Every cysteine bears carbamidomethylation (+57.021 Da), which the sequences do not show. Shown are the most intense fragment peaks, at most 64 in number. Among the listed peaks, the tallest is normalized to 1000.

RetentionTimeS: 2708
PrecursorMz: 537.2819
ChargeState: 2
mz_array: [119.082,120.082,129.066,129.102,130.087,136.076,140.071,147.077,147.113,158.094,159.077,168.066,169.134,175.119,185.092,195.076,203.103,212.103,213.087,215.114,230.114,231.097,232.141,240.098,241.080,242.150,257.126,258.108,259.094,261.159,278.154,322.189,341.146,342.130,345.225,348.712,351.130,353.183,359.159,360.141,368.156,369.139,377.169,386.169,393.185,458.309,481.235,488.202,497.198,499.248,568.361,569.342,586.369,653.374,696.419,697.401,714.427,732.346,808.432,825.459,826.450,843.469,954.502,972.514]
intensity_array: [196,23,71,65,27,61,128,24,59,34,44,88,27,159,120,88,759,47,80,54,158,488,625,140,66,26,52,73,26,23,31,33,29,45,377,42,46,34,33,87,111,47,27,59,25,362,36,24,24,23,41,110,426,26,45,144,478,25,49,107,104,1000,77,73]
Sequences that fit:
1. TQ(+0.98)EQQLIGR (prob. 99%)
Molecular formula: C44H76N14O17
Theoretical neutral mass: 1072.5513 Da
Precursor mass error: -1.9 ppm
Matched intensity: 79%
Bonds covered: 8 of 8
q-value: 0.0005
Measured neutral mass: 1072.549 Da
Peak labels: {"y1-NH3": 158.094, "y1": 175.119, "a2": 203.103, "b2-H2O": 213.087, "y2-NH3": 215.114, "internal-EQ-CO": 230.114, "b2": 231.097, "y2": 232.141, "internal-EQ-H2O": 240.098, "internal-Q(+0.98)E-H2O": 241.080, "internal-QL": 242.150, "internal-QQ": 257.126, "internal-EQ": 258.108, "internal-Q(+0.98)E": 259.094, "b3-H2O": 342.130, "y3": 345.225, "b3": 360.141, "internal-EQQ-H2O": 368.156, "internal-EQQ": 386.169, "y4": 458.309, "b4": 488.202, "internal-EQQL": 499.248, "y5-NH3": 569.342, "y5": 586.369, "y6-NH3": 697.401, "y6": 714.427, "y7-H2O": 825.459, "y7-NH3": 826.450, "y7": 843.469, "y8-H2O": 954.502, "y8": 972.514}

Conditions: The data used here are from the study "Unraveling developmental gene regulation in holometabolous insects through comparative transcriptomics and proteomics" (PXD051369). Sample from Bombyx mori. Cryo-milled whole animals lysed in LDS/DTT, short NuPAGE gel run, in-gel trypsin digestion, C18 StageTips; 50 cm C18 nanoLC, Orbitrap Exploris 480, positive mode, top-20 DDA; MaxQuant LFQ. Experimental condition: material: whole animal; time: egg, freshly laid (white); stage: egg. The peptides come from proteins digested with trypsin. How were the spectra acquired? On Orbitrap Exploris 480, using HCD.